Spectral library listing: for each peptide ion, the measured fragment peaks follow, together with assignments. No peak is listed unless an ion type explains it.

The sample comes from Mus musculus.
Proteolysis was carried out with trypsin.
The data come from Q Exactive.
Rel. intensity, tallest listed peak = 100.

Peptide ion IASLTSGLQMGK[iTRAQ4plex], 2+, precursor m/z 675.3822
(101.071, 8) "Imm-Q"
(145.108, 38) "intact tag"
(157.133, 34) "a2+"
(159.076, 10) "internal-AS"
(173.128, 36) "internal-SL-CO"
(185.128, 61) "b2+"
(187.144, 6) "internal-LT-CO"
(197.128, 10) "internal-LT-H2O"
(201.123, 18) "internal-SL"
(215.139, 15) "internal-LT"
(228.098, 10) "internal-TSG-H2O"
(242.150, 8) "internal-LQ"
(246.108, 6) "internal-TSG"
(254.150, 58) "b3-H2O+"
(258.144, 11) "internal-SGL"
(272.160, 44) "b3+"
(284.160, 22) "internal-SLT-H2O"
(291.215, 73) "y1+"
(299.171, 5) "internal-GLQ"
(302.171, 12) "internal-SLT"
(348.236, 99) "y2+"
(359.192, 8) "internal-LTSG"
(373.208, 6) "internal-ASLT"
(479.277, 100) "y3+"
(589.324, 16) "y4-H2O+"
(590.309, 48) "y4-NH3+"
(607.335, 40) "y4+"
(720.420, 16) "y5+"
(777.441, 48) "y6+"
(846.462, 5) "y7-H2O+"
(847.447, 6) "y7-NH3+"
(864.473, 59) "y7+"
(947.506, 6) "y8-H2O+"
(965.521, 55) "y8+"
(1078.600, 7) "y9+"
(1165.638, 12) "y10+"
Certainty: almost certain

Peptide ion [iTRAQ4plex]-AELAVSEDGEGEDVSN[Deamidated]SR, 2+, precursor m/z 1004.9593
(145.109, 8) "intact tag"
(158.092, 4) "y1-NH3+"
(175.119, 15) "y1+"
(188.152, 5) "a1+"
(216.146, 10) "b1+"
(245.124, 4) "y2-NH3+"
(262.151, 100) "y2+"
(317.194, 7) "a2+"
(345.189, 33) "b2+"
(359.168, 3) "y3-H2O+"
(360.151, 3) "y3-NH3+"
(377.177, 6) "y3+"
(430.277, 10) "a3+"
(447.185, 3) "y4-NH3+"
(458.273, 30) "b3+"
(464.213, 3) "y4+"
(529.309, 39) "b4+"
(563.279, 10) "y5+"
(1050.436, 8) "y10+"
Certainty: almost certain